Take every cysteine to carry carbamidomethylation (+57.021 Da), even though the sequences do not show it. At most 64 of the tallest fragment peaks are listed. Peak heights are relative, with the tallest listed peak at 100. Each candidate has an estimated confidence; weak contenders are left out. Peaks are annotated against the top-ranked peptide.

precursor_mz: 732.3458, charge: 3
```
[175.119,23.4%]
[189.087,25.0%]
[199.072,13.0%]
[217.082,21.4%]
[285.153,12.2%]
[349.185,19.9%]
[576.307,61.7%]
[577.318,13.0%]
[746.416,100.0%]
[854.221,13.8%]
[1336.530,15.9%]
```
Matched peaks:
175.12: y1 +R
349.19: y3 +SS
576.31: y5 +NI
746.42: y7 +GI
217.08: b2 +DT
1336.53: b12
199.07: b2-H2O
189.09: a2
285.15: int(GIN)
Peptide call: DTDDDAFRAAEELGINISSR
Estimated confidence: probable
Close rivals: -
PTMs: none
Mass error: +0.8 ppm
Cleavages seen: 6 of 19
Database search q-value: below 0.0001
Source protein: DNA-directed RNA polymerase subunit beta (rpoB, A0A2T7WJE0)
Protein positions: 1137-1156
Order not shown by the fragments: D1-T2, D3-E12, G14-I15, N16-I17

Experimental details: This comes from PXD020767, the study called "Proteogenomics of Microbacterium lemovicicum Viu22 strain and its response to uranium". Derived from Microbacterium sp. LEw-1055. The sample: strain: Viu22. Protein digestion was performed with trypsin. The instrument was Q Exactive HF.